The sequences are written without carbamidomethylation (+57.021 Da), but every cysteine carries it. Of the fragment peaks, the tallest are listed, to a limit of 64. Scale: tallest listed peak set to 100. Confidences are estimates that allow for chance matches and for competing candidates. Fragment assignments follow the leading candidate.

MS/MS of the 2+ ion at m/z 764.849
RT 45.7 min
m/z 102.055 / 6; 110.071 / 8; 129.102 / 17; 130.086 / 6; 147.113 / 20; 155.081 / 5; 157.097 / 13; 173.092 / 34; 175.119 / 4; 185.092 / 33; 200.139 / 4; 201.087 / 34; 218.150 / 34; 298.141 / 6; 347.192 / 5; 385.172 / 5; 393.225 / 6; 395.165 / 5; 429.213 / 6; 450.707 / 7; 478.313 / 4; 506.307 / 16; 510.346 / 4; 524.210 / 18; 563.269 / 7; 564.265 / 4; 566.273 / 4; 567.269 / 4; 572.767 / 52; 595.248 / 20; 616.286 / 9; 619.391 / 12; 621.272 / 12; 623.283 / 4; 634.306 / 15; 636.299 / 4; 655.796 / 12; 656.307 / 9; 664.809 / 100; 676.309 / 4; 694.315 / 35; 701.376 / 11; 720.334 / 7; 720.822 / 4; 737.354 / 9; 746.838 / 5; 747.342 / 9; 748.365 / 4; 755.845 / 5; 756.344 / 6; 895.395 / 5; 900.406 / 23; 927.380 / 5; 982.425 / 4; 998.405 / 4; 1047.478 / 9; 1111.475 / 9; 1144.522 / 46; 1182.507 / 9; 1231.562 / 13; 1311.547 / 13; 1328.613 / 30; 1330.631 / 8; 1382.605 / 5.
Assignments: 147.113 y1 | 218.150 y2 | 347.192 y3 | 563.269 y5 | 634.306 y6 | 900.406 y8 | 450.707 y8^2 | 1047.478 y9 | 1144.522 y10 | 572.767 y10^2 | 1231.562 y11 | 616.286 y11^2 | 1328.613 y12 | 664.809 y12^2 | 201.087 b2 | 298.141 b3 | 385.172 b4 | 895.395 b8 | 1182.507 b11 | 1311.547 b12 | 129.102 y1-H2O | 130.086 y1-NH3 | 200.139 y2-H2O | 720.822 y13-NH3^2 | 173.092 a2 | 755.845 precursor-H2O^2 | 756.344 precursor-NH3^2 | 157.097 internal PS-CO | 185.092 internal PS | 429.213 internal PSPF | 566.273 internal PSPFH | 102.055 E immonium | 110.071 H immonium
Candidates:
  AEPSPFHEASEEAK, probability 99%
Elemental formula: C66H97N17O25 | Calculated mass: 1527.6842 Da | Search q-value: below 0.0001 | Neutral mass: 1527.683 Da | Order taken from the database: A1-E2, H7-E8, S10-E11

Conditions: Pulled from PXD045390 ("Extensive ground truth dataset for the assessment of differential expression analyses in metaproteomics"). enzyme=trypsin. Instrument: Orbitrap Exploris 480 (fragmentation by HCD).